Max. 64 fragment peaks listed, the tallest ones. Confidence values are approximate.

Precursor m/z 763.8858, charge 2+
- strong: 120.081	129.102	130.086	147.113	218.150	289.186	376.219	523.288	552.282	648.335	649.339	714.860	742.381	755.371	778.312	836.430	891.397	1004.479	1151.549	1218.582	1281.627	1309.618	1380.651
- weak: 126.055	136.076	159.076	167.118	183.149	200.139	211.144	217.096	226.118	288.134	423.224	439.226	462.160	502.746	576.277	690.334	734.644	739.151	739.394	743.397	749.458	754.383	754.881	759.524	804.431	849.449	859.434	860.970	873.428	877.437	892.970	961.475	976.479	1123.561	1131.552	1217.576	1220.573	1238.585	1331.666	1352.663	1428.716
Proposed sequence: (carb)-YNREGDLLFSAAK
ID confidence: tentative
Other candidates: none
Measured neutral mass: 1525.757 Da
What each peak is: 1004.479 [b8+]; 120.081 [F immonium]; 891.397 [b7+]; 147.113 [y1+]; 778.312 [b6+]; 218.150 [y2+]; 129.102 [y1-H2O+]; 130.086 [y1-NH3+]; 755.371 [precursor-NH3++]; 376.219 [y4+]; 1309.618 [b11+]; 1281.627 [a11+]; 1380.651 [b12+]; 1151.549 [b9+]; 289.186 [y3+]; 523.288 [y5+]; 136.076 [Y immonium]; 1238.585 [b10+]; 1123.561 [a9+]; 754.881 [precursor-H2O++]; 1352.663 [a12+]; 502.746 [b8++]; 976.479 [a8+]; 749.458 [y7+]; 1220.573 [b10-H2O+]; 200.139 [y2-H2O+]; 576.277 [b9++]; 159.076 [internal SA]

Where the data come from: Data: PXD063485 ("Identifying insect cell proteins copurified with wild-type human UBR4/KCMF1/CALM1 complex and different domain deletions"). The sample is from Trichoplusia ni. The sample: strain: High Five cells; material: purified recombinant human UBR4/KCMF1/CALM1 complex with copurified insect proteins; extract: HisTrap affinity and size-exclusion purification. Digestion protease: trypsin. MS2 spectra: HCD, acquired on Orbitrap Exploris 480.